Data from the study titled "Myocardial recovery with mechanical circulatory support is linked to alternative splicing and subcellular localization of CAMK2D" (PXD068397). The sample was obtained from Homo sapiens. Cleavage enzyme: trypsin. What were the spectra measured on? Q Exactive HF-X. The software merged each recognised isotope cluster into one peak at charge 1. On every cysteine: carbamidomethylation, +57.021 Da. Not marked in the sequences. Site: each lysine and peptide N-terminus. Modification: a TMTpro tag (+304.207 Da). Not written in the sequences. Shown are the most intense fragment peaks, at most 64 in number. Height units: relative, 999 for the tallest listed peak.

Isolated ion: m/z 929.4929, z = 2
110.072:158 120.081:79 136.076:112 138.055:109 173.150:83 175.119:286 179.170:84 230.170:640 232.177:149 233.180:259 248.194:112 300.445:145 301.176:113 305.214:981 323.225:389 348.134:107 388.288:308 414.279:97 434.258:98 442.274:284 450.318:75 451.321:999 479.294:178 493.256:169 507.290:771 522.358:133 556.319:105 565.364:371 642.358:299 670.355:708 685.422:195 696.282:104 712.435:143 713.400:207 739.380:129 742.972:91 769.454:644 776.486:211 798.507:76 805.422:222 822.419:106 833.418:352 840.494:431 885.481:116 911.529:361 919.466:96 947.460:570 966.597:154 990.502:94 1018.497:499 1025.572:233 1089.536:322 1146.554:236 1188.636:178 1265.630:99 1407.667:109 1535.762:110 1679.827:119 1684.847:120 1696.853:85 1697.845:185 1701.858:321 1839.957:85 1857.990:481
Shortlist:
* W[Oxidation]YYNAAGFNK, fairly high
PTMs: oxidation on W1
Molecular formula: C76[13C]14H126N16[15N]4O22
Calculated mass: 1856.9707 Da
Share of listed intensity explained: 60%
Bond coverage: 9 of 9
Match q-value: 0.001
Source protein: Cytochrome b-c1 complex subunit 7 (UQCRB, P14927)
Species: Homo sapiens
Measured neutral mass: 1856.971 Da
Residues the ladder does not order: none
Ions assigned: 451.321 is y1 +K | 565.364 is y2 +N | 712.435 is y3 +F | 769.454 is y4 +G | 840.494 is y5 +A | 911.529 is y6 +A | 1025.572 is y7 +N | 1188.636 is y8 +Y | 507.290 is b1 +W[Oxidation] | 670.355 is b2 +Y | 833.418 is b3 +Y | 947.460 is b4 +N | 1018.497 is b5 +A | 1089.536 is b6 +A | 1146.554 is b7 +G | 1407.667 is b9 +FN | 479.294 is a1 | 642.358 is a2 | 805.422 is a3 | 919.466 is a4 | 990.502 is a5 | 1857.990 is prec | 120.081 is imm. F | 136.076 is imm. Y | 305.214 is intact tag